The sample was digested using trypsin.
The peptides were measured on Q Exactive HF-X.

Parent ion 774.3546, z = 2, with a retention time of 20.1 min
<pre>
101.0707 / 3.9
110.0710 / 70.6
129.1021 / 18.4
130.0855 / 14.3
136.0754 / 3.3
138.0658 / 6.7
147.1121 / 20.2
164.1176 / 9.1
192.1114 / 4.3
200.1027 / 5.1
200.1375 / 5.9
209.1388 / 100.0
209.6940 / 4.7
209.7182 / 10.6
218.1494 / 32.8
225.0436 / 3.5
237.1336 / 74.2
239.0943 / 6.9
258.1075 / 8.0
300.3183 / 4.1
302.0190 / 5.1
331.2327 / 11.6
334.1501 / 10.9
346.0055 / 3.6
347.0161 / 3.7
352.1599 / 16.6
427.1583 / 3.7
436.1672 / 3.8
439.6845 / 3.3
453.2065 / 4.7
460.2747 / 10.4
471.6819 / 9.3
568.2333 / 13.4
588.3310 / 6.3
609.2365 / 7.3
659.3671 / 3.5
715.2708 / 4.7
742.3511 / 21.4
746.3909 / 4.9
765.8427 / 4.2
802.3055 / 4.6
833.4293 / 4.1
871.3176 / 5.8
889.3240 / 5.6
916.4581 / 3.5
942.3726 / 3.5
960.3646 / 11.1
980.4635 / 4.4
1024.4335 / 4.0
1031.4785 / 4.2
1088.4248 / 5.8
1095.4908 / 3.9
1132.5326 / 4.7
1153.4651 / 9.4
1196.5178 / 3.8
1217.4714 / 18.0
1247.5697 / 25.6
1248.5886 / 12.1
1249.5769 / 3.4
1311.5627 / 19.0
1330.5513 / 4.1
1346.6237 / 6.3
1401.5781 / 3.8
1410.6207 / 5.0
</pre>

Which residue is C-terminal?
Lysine [K].

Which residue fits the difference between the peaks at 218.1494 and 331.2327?
gap=113.0833; residue=leucine or isoleucine (L/I); residue mass=113.0841

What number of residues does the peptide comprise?
It contains 14 residues.

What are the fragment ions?
- y(1), 147.11
- y(2), 218.15
- y(3), 331.23
- y(4), 460.27
- y(5), 588.33
- y(6), 659.37
- y(7), 746.39
- y(8), 833.43
- y(9), 980.46
- y(10), 1095.49
- y(12), 1311.56
- y(13), 1410.62
- b(2), 237.13
- b(3), 352.16
- b(4), 453.21
- b(5), 568.23
- b(6), 715.27
- b(7), 802.31
- b(8), 889.32
- b(9), 960.36
- b(10), 1088.42
- b(11), 1217.47
- b(11) 2+, 609.24
- b(12), 1330.55
- b(13), 1401.58
- y(1)-H2O, 129.10
- y(1)-NH3, 130.09
- y(2)-H2O, 200.14
- y(12)-CH4SO, 1247.57
- b(3)-H2O, 334.15
- b(8)-H2O, 871.32
- b(8)-H2O 2+, 436.17
- b(9)-H2O 2+, 471.68
- b(10)-CH4SO, 1024.43
- b(11)-CH4SO, 1153.47
- a(2), 209.14
- prec-CH4SO 2+, 742.35
- prec-NH3 2+, 765.84
- internal AQ, 200.10
- internal QE, 258.11
- Imm-Q, 101.07
- Imm-H, 110.07

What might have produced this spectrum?
HVDTDM(ox)SSAQEIAK (confidence 99%)

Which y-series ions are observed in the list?
y1, y2, y3, y4, y5, y6, y7, y8, y9, y10, y12 and y13.

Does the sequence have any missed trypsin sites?
None present.